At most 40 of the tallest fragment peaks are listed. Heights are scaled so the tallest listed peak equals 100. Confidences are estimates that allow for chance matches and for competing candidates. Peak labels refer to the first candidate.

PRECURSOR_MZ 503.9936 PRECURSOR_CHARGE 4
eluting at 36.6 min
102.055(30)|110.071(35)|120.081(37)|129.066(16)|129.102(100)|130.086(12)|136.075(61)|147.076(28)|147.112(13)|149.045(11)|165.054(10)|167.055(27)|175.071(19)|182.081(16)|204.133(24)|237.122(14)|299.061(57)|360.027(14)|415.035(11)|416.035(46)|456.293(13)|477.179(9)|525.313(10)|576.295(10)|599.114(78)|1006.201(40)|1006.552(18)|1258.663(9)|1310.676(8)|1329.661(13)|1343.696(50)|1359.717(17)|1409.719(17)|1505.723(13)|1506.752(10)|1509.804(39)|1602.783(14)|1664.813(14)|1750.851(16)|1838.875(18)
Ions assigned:
- 147.112: y1 +K
- 204.133: y2 +G
- 576.295: y6
- 1343.696: y12
- 1506.752: y13 +Y
- 1664.813: y15 +SA
- 1838.875: y17 +SS
- 175.071: b2 +SS
- 129.102: y1-H2O
- 130.086: y1-NH3
- 147.076: a2
- 102.055: immonium E
- 110.071: immonium H
- 136.075: immonium Y
Assignment: SSSSSAYPKYLEHLSGDGK, fairly high, 90%
Mods: none; Molecular formula: C87H133N23O32; Monoisotopic mass: 2011.9487 Da; Precursor mass error: -1.7 ppm; Share of listed intensity explained: 43%; Source protein: ATP-dependent 6-phosphofructokinase, platelet type (Pfkp, Q9WUA3); Organism: Mus musculus; Observed mass: 2011.945 Da

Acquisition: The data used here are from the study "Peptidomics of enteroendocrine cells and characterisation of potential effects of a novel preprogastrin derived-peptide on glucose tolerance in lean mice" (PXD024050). Sample species: Mus musculus. Note that the peptides were measured with no protease digestion. Note that the instrument was Q Exactive.